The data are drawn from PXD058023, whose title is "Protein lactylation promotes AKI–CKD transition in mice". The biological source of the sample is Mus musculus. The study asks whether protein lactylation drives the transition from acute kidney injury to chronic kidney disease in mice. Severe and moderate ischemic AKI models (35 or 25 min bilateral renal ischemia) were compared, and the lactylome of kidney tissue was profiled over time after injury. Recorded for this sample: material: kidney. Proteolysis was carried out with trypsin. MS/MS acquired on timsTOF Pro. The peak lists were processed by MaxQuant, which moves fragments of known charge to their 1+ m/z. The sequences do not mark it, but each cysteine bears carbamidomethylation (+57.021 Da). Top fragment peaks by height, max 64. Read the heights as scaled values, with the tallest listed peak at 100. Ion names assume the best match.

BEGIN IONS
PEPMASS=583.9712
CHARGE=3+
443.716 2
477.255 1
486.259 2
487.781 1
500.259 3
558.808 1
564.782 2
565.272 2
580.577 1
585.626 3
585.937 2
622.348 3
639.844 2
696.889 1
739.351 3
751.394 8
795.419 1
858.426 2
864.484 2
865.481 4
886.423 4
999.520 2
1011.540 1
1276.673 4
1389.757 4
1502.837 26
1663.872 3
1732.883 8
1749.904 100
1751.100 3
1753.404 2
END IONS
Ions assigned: {"y4": 622.35, "y5 +E": 751.39, "y6 +I": 864.48, "y7 +F": 1011.54, "y9 +HQ": 1276.67, "y10 +L": 1389.76, "y11 +L": 1502.84, "b6": 739.35, "b7 +F": 886.42, "b7(2+)": 443.72, "b8 +I": 999.52, "b8(2+)": 500.26, "b9(2+) +E": 564.78, "a7": 858.43, "p": 1749.90}
Potential peptides:
* SCLLHQFIENK(hib)FK [probable]
Modified residues: hydroxyisobutyrylation on K11 | Monoisotopic mass: 1748.8920 Da | Precursor mass error: -0.1 ppm | Intensity explained: 81% | Taxon: Mus musculus | Measured neutral mass: 1748.892 Da | Stretches of unproven order: S1-C2, H5-Q6, N10-K13